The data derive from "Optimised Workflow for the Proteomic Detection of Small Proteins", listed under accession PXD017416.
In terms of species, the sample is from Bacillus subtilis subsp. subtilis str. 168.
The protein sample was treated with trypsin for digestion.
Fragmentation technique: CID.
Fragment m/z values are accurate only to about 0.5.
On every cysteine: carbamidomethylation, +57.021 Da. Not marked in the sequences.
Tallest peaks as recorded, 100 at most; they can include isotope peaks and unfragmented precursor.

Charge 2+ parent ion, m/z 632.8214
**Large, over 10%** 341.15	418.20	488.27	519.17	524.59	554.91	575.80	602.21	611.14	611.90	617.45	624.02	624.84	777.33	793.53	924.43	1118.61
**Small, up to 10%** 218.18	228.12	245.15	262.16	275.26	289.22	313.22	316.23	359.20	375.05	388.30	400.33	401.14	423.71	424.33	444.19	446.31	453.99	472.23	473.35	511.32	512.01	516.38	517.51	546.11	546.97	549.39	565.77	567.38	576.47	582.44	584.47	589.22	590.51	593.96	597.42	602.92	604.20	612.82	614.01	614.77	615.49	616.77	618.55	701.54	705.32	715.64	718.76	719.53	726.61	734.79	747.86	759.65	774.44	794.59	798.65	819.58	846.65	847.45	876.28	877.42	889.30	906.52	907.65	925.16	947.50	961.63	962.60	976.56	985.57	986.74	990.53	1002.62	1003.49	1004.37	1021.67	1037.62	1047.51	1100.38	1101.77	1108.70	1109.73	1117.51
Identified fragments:
218.18 → y2
228.12 → b2
289.22 → y3
313.22 → a3
341.15 → b3
418.20 → y4
488.27 → b4
519.17 → y9^2+
575.80 → y10^2+
617.45 → y6
618.55 → y6 isotope
624.02 → prec-H2O^2+
777.33 → y7
847.45 → b7
924.43 → y8
976.56 → b8
1047.51 → b9
1118.61 → b10
Rank 1: (+43.01)-ALLFCAQEAAK, 90%
Mods: carbamylation on the N-terminus; Monoisotopic mass: 1263.6282 Da; Precursor mass error: +0.1 ppm; Share of listed intensity explained: 44%; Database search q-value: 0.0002; Taxon: Bacillus subtilis; Order not fixed by the main ion series: A6-Q7